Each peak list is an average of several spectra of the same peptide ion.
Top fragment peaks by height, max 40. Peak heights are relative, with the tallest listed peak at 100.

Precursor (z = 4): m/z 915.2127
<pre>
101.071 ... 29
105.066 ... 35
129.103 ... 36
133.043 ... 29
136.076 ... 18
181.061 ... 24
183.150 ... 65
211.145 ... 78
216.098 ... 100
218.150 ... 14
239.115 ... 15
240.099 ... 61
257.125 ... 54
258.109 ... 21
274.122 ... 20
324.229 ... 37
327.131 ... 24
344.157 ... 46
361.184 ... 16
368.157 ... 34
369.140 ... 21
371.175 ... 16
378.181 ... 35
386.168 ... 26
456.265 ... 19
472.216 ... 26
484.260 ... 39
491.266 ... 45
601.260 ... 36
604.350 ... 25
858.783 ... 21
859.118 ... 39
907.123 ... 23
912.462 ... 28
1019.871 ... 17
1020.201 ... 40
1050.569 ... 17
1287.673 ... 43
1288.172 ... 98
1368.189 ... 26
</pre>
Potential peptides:
#1 SQQQEPLLC[Carbamidomethyl]PSYQSYFKTIEELQQKILC[Carbamidomethyl]AK [90%]
Chemical formula: C162H257N41O51S2
Explained intensity: 63%
Cleavages seen: 9 of 29
Protein's organism: Homo sapiens
Residues the ladder does not order: S1-Q2, P6-C9, P10-K25, A29-K30
Ion assignments:
- 101.071: imm. Q
- 129.103: y1-H2O
- 133.043: imm. C(cam)
- 136.076: imm. Y
- 216.098: b2
- 218.150: y2
- 324.229: int PLL
- 327.131: b3-NH3
- 344.157: b3
- 368.157: int QQE-H2O
- 371.175: int LC[Carbamidomethyl]P
- 378.181: y3
- 386.168: int QQE
- 472.216: b4
- 484.260: int PLLC[Carbamidomethyl]
- 491.266: y4
- 601.260: b5
- 604.350: y5
- 858.783: y21(3+)
- 859.118: y21(3+) isotope
- 1019.871: y25(3+)
- 1020.201: y25(3+) isotope
- 1287.673: y21(2+)
- 1288.172: y21(2+) isotope

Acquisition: Sample organism: Homo sapiens. Fragmentation = HCD.